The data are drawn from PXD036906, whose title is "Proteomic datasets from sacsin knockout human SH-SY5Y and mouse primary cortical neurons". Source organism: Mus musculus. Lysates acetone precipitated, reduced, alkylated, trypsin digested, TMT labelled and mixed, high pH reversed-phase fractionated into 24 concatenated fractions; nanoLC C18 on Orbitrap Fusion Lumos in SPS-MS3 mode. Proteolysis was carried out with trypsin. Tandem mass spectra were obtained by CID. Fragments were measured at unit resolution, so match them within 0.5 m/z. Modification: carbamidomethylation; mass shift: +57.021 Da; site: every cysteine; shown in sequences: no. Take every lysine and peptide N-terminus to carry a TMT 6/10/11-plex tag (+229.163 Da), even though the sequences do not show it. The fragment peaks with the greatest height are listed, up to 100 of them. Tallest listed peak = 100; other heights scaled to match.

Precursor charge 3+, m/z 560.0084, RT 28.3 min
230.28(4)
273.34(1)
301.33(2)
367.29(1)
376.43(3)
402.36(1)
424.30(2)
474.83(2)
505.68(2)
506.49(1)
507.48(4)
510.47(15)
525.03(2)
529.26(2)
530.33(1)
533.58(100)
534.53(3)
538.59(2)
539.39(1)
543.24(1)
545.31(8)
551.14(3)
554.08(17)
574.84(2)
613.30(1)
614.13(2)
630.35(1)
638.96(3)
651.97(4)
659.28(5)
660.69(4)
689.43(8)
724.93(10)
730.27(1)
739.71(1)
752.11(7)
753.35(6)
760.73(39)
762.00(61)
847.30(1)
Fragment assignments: 376.43 y(1); 474.83 y(4)^2; 510.47 y(5)^2; 638.96 y(7)^2; 689.43 y(8)^2; 659.28 b(4); 651.97 b(8)^2; 554.08 prec-H2O^3
Putative peptide: ATQEATNKK
P(correct): 0.99
Modifications: only the fixed ones
Formula: C64[13C]12H131N16[15N]3O22
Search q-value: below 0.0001
Protein: Cytoplasmic phosphatidylinositol transfer protein 1 (Pitpnc1, Q8K4R4)
Location: 240-248
Species: Mus musculus
Residues the ladder does not order: Q3-E4, T6-K8